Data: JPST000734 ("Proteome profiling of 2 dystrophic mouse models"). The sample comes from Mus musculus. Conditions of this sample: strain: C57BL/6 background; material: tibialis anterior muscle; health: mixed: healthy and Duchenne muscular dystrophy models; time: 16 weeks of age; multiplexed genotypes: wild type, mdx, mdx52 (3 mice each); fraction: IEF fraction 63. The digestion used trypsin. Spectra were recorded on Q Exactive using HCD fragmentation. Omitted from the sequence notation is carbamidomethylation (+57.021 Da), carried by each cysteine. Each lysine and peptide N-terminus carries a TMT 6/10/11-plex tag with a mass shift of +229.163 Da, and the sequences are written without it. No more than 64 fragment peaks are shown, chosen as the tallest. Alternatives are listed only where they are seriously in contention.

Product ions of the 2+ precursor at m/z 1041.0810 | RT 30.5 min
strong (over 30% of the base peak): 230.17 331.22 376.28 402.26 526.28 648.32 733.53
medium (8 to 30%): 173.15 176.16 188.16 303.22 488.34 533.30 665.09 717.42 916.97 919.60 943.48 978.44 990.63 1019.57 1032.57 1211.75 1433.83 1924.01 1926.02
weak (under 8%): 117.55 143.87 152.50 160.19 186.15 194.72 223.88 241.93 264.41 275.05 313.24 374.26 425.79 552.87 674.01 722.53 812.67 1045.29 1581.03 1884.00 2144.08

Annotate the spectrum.
y1 +K = 376.28 | y2 +K = 733.53 | y4 +GE = 919.60 | y5 +A = 990.63 | y9 = 1433.83 | y9 2+ = 717.42 | b1 +T = 331.22 | b2 +A = 402.26 | b3 +M = 533.30 | b4 +D = 648.32 | b7 +NSE = 978.44 | a1 = 303.22 | a2 = 374.26 | precursor-NH3 2+ = 1032.57 | tag ion = 230.17

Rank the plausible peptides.
TAMDNSEIAGEKK
Match confidence: very strong, 99%
Next best: none

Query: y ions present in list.
y1, y2, y4, y5 and y9.